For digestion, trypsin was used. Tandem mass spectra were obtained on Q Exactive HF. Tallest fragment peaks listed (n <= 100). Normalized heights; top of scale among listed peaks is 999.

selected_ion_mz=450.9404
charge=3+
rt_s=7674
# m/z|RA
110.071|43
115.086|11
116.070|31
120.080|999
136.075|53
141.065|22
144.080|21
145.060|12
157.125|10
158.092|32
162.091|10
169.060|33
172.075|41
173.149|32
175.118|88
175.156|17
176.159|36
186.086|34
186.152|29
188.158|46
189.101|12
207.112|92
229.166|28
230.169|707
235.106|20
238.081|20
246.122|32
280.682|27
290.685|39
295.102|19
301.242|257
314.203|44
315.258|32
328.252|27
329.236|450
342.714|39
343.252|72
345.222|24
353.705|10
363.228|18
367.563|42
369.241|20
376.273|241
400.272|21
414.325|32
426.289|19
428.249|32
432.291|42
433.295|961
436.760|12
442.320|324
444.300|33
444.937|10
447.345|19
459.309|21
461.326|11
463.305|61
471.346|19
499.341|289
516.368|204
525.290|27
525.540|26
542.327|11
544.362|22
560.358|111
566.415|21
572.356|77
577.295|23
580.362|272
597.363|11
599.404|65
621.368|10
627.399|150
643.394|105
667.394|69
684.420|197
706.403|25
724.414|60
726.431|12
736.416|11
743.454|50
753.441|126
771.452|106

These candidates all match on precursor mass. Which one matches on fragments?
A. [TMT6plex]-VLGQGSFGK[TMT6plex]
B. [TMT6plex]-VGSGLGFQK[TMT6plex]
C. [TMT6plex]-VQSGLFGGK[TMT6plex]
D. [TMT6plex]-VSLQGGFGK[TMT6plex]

The answer is [TMT6plex]-VLGQGSFGK[TMT6plex], option A. Matched b and y ion counts: 12 for A, 3 for B, 3 for C and 6 for D.

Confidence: 0.99
Fragment annotation: 120.080 is imm F, 145.060 is GS internal, 158.092 is GQ-CO internal, 186.086 is GQ internal, 207.112 is SF-CO internal, 230.169 is whole tag, 235.106 is SF internal, 290.685 is y3 2+, 301.242 is a1, 329.236 is b1, 353.705 is y5-H2O 2+, 376.273 is y1, 414.325 is a2, 433.295 is y2, 442.320 is b2, 444.937 is prec-H2O 3+, 471.346 is a3, 499.341 is b3, 580.362 is y3, 599.404 is a4, 627.399 is b4, 667.394 is y4, 684.420 is b5, 706.403 is y5-H2O, 724.414 is y5, 743.454 is a6, 753.441 is b6-H2O, 771.452 is b6